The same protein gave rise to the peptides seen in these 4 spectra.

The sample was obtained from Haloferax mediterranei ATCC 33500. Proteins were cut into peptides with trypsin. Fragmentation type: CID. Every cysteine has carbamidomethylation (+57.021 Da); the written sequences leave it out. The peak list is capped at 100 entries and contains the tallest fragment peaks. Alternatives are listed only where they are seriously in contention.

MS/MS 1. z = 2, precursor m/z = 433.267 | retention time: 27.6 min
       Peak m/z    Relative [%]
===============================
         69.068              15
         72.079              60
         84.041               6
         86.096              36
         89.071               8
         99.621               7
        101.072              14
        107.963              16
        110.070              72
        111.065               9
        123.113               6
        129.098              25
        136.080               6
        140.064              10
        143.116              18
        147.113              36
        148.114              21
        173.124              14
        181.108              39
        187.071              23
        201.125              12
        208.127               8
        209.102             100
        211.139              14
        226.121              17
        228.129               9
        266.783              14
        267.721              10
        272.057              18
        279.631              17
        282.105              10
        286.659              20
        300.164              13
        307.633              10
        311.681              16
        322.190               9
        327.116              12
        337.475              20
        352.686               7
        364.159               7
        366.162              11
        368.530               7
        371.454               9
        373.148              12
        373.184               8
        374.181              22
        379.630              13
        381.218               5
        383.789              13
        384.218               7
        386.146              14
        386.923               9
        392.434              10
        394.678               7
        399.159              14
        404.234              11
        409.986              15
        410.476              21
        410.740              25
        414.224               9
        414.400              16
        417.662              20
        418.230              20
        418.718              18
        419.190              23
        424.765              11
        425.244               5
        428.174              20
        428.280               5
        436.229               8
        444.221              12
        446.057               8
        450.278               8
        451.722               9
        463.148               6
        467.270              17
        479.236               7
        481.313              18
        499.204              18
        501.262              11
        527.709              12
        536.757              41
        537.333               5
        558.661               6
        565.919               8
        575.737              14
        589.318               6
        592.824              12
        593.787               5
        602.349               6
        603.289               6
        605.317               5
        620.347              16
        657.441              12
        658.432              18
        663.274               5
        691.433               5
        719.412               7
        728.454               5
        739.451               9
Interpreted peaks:
  147.113 y1 +K
  657.441 y6
  728.454 y7 +A
  209.102 b2 +HA
  322.190 b3 +L
  620.347 b6 +LNA
  719.412 b7 +V
  602.349 b6-H2O
  181.108 a2
  72.079 imm(V)
  86.096 imm(L/I)
  110.070 imm(H)
Proposed sequence: HALLNAVK
Conf.: 98%

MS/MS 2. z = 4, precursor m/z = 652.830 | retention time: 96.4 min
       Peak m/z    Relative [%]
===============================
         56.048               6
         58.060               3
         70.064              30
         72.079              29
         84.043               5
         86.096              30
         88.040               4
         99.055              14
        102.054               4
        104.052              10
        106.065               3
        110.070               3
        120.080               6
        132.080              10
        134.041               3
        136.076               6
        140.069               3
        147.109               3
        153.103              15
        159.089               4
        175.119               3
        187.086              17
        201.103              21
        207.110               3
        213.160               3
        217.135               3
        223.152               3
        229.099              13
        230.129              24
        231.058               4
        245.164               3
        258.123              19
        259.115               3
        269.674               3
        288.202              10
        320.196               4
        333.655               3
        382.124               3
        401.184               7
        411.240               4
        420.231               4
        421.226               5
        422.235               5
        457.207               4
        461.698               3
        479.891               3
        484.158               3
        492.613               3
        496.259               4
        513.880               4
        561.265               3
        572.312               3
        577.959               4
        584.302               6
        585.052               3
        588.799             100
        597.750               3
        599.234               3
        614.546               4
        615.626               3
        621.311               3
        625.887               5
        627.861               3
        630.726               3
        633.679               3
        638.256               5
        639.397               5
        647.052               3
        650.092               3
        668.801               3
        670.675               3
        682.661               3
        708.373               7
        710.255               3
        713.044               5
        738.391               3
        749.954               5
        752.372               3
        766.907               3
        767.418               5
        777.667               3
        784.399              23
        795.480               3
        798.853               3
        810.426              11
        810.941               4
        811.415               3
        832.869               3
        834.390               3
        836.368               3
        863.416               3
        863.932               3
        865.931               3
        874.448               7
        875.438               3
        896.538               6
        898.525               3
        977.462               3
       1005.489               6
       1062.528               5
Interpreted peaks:
  175.119 y1 +R
  288.202 y2 +I
  269.674 y4++ +HI
  639.397 y5 +T
  320.196 y5++
  795.480 y7 +GV
  896.538 y8 +T
  738.391 y13++
  492.613 y13+++
  766.907 y14++ +G
  810.426 y15++ +S
  874.448 y16++ +Q
  1005.489 y18++ +DF
  670.675 y18+++
  708.373 y19+++ +L
  784.399 y21+++ +PM
  258.123 b2 +AW
  865.931 y16-NH3++
  230.129 a2
  457.207 internal PMLD
  70.064 imm(P)
  72.079 imm(V)
  84.043 imm(Q-NH3)
  86.096 imm(L/I)
  88.040 imm(D)
  104.052 imm(M)
  110.070 imm(H)
  120.080 imm(F)
  159.089 imm(W)
Proposed sequence: AWPMLDFQSGVDDHLTGVTHIIR
Conf.: 99%

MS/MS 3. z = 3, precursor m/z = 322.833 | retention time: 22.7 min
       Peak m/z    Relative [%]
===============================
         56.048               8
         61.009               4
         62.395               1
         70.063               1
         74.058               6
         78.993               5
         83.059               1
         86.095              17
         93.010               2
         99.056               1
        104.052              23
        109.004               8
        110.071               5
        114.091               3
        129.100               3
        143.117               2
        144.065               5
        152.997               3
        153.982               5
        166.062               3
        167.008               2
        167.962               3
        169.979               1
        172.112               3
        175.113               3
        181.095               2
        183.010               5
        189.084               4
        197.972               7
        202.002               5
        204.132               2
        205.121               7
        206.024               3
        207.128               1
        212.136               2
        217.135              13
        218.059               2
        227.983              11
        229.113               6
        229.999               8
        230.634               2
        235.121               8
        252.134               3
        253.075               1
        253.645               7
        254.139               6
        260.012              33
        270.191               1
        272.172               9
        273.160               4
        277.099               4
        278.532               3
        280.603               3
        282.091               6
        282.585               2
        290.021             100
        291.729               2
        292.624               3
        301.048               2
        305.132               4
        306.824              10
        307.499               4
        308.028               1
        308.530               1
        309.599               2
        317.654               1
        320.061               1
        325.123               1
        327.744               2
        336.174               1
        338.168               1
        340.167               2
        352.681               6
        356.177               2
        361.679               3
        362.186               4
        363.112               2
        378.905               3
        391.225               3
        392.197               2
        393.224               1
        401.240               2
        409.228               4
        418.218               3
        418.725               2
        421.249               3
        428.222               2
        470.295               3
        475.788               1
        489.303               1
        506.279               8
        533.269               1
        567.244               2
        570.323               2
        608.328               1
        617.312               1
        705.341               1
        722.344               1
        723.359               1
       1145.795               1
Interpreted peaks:
  272.172 y2 +PR
  409.228 y3 +H
  205.121 y3++
  506.279 y4 +P
  253.645 y4++
  722.344 y6 +DT
  361.679 y6++
  418.218 y7++ +I
  392.197 y3-NH3
  705.341 y6-NH3
  352.681 y6-H2O++
  217.135 a2
  70.063 imm(P)
  86.095 imm(L/I)
  104.052 imm(M)
  110.071 imm(H)
Proposed sequence: MIDTPHPR
Conf.: 98%

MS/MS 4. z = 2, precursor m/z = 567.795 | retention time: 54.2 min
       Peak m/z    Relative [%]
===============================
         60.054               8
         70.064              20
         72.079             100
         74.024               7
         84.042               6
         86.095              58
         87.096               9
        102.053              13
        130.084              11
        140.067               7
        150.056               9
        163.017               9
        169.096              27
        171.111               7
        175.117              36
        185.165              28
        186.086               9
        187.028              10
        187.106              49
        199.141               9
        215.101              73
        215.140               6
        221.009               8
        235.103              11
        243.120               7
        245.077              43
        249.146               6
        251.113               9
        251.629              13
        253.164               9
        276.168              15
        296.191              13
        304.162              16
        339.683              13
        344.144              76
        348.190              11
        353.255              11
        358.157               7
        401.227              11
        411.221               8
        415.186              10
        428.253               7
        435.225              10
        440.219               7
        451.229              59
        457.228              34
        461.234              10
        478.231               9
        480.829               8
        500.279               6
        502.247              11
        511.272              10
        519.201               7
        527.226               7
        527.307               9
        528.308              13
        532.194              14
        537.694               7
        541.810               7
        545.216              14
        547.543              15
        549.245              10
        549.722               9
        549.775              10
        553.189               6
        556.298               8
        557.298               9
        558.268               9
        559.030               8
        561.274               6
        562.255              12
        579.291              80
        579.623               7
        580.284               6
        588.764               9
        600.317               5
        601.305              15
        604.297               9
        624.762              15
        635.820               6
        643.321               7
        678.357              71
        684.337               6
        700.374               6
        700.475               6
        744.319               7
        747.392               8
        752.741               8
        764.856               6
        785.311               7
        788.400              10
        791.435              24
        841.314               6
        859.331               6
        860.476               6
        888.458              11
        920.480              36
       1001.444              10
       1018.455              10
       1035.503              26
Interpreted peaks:
  175.117 y1 +R
  304.162 y2 +E
  451.229 y3 +F
  579.291 y4 +Q
  678.357 y5 +V
  339.683 y5++
  791.435 y6 +L
  920.480 y7 +E
  1035.503 y8 +D
  215.101 b2 +VD
  344.144 b3 +E
  457.228 b4 +L
  556.298 b5 +V
  561.274 y4-H2O
  562.255 y4-NH3
  187.106 a2
  245.077 internal DE
  358.157 internal DEL
  72.079 imm(V)
  86.095 imm(L/I)
  102.053 imm(E)
Proposed sequence: VDELVQFER
Conf.: 99%

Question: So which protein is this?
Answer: Glutamate--tRNA ligase (gltX, I3R853).

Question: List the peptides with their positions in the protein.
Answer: HALLNAVK (16-23), MIDTPHPR (271-278), AWPMLDFQSGVDDHLTGVTHIIR (286-308), VDELVQFER (541-549).

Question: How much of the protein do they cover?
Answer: 48/570 residues (8%).